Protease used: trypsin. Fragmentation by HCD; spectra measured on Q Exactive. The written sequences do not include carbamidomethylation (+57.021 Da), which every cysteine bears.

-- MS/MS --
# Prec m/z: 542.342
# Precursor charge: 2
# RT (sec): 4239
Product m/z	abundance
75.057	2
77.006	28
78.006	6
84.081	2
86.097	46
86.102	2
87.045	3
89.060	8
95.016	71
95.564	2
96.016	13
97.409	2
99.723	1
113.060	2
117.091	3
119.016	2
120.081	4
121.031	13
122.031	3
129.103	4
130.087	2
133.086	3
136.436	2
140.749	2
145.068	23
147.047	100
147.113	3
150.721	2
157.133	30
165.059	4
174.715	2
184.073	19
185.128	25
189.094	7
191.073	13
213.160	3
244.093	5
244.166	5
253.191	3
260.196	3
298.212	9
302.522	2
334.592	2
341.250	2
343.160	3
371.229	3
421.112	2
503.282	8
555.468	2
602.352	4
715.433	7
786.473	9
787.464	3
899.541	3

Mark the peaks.
y1 147.113, y2 260.196, y4 503.282, y5 602.352, y6 715.433, y7 786.473, b2 185.128, b3 298.212, y1-H2O 129.103, y1-NH3 130.087, y3-NH3 371.229, a2 157.133, int VDQ 343.160, imm(K-NH3) 84.081, imm(L/I) 86.097

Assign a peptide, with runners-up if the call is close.
ALLALVDQLK (99%)

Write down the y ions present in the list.
y1, y2, y4, y5, y6 and y7.

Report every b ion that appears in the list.
b2 and b3.

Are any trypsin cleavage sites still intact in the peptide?
Missed sites: 0.

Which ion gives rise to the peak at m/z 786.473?
m/z: 786.473 | Ion: y7 | Description: the last 7 residues (ALVDQLK), charge 1+